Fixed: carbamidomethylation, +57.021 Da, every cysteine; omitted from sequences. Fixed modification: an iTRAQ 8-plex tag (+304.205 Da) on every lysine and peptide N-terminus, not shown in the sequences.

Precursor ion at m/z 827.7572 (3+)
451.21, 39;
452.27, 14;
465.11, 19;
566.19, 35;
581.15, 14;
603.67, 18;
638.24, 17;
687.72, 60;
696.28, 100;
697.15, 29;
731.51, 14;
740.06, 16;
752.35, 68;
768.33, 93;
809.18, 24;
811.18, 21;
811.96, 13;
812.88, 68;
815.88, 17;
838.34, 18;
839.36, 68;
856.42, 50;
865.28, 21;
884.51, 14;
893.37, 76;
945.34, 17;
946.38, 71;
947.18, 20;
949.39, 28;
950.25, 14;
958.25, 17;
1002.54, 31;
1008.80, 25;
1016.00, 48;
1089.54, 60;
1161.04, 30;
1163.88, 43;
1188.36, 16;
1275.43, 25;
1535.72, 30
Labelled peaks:
mz,ion
451.21,y1
566.19,y2
581.15,b2
603.67,b7^2
638.24,y8^2 or b8-18^2
687.72,b9-18^2
696.28,b3
697.15,b3 isotope
731.51,b10-18^2
740.06,b10^2
752.35,y3
768.33,y10^2
812.88,b11-18^2
839.36,y4
856.42,b12-18^2
865.28,b12^2
884.51,y12-18^2
893.37,y12^2
946.38,b5
949.39,b13-18^2
958.25,b13^2
1002.54,y5
1089.54,y6
1275.43,y8
1535.72,y10
Ranked matches:
1. FEDIHPYSVSYSWDK - 99%
Modified residues: only the fixed ones; Precursor error: +1.0 ppm; Bonds covered: 10 of 14; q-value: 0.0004; Taxon: Saccharomyces cerevisiae; Measured neutral mass: 2480.250 Da

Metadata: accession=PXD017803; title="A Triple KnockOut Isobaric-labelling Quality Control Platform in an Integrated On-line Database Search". This sample is of Saccharomyces cerevisiae origin. Proteins were subjected to digestion with trypsin. The experiment used CID for fragmentation. Fragment m/z values are accurate only to about 0.5.